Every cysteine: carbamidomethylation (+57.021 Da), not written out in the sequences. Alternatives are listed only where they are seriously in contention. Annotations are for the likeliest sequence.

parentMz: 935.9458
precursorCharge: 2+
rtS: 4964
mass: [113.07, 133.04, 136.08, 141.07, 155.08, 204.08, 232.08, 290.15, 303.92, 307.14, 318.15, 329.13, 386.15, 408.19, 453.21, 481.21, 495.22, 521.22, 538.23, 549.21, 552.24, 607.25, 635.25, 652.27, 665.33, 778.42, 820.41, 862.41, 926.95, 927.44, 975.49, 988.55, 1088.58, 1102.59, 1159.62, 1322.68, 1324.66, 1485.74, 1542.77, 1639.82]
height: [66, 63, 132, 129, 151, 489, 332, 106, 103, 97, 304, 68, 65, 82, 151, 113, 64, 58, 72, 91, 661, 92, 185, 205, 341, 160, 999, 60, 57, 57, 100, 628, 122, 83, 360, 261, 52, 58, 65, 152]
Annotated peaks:
* 307.14 = y(2) +CK
* 408.19 = y(3) +T
* 495.22 = y(4) +S
* 552.24 = y(5) +G
* 665.33 = y(6) +I
* 778.42 = y(7) +L
* 988.55 = y(9) +PL
* 1102.59 = y(10) +N
* 1159.62 = y(11) +G
* 1322.68 = y(12) +Y
* 1485.74 = y(13) +Y
* 1542.77 = y(14) +G
* 1639.82 = y(15) +P
* 820.41 = y(15)²⁺
* 232.08 = b(2) +CA
* 329.13 = b(3) +P
* 386.15 = b(4) +G
* 549.21 = b(5) +Y
* 133.04 = a(1)
* 204.08 = a(2)
* 521.22 = a(5)
* 927.44 = parent-NH3²⁺
* 155.08 = internal-PG
* 318.15 = internal-PGY
* 481.21 = internal-PGYY
* 538.23 = internal-PGYYG
* 652.27 = internal-PGYYGN
* 136.08 = immonium Y
Proposed peptides:
* CAPGYYGNPLLIGSTCK - firm
Modified residues: only the fixed ones
Error: +0.9 ppm
Share of listed intensity explained: 84%
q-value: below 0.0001
From protein: Laminin subunit alpha-4 (Lama4, P97927)
Location: 169-185
Organism: Mus musculus
Neutral mass: 1869.877 Da
Residues the ladder does not order: C1-A2, P9-L10, C16-K17

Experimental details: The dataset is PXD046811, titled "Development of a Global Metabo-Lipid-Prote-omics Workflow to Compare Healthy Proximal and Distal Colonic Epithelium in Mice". The sample under study is from Mus musculus. Recorded for this sample: genotype: wild type; health: healthy. The proteins had been digested by trypsin. The peptide ions were fragmented by HCD; the mass spectrometer was Q Exactive HF-X.